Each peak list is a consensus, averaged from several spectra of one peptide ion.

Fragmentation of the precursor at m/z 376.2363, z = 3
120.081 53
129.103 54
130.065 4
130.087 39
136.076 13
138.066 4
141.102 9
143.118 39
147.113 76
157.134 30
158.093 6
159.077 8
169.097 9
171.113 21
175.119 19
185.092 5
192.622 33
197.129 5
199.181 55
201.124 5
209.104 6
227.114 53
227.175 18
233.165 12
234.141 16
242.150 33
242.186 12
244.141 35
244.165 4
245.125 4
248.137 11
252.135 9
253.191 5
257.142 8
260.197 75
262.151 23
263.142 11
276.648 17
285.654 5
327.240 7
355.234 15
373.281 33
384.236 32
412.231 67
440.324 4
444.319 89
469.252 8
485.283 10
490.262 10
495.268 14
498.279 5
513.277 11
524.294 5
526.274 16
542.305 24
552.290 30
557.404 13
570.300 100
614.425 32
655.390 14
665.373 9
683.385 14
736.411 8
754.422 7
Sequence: SRPATGLALLK (firm, 99%)
Modifications: none
Elemental formula: C50H91N15O14
Matched intensity: 77%
Backbone bonds with an ion: 8 of 10
Residues the ladder does not order: S1-R2, P3-A4
Assigned peaks: y1 = 147.113 | y2 = 260.197 | y3 = 373.281 | y4 = 444.319 | y5 = 557.404 | y6 = 614.425 | b2 = 244.141 | b4 = 412.231 | b5 = 513.277 | b5^2 = 257.142 | b6 = 570.300 | b6^2 = 285.654 | b7 = 683.385 | b8 = 754.422 | y1-H2O = 129.103 | y1-NH3 = 130.087 | y2-H2O = 242.186 | b2-NH3 = 227.114 | b5-H2O = 495.268 | b5-H2O^2 = 248.137 | b6-H2O = 552.290 | b6-H2O^2 = 276.648 | b7-H2O = 665.373 | b8-H2O = 736.411 | a4 = 384.236 | a5 = 485.283 | a6 = 542.305 | a7 = 655.390 | internal-PA-CO = 141.102 | internal-GL-CO = 143.118 | internal-TG = 159.077 | internal-PA = 169.097 | internal-GL = 171.113 | internal-LL-CO = 199.181 | internal-LL = 227.175 | internal-GLA = 242.150 | internal-GLAL = 355.234

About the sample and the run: Taxonomy: Escherichia coli. Dissociation method: HCD.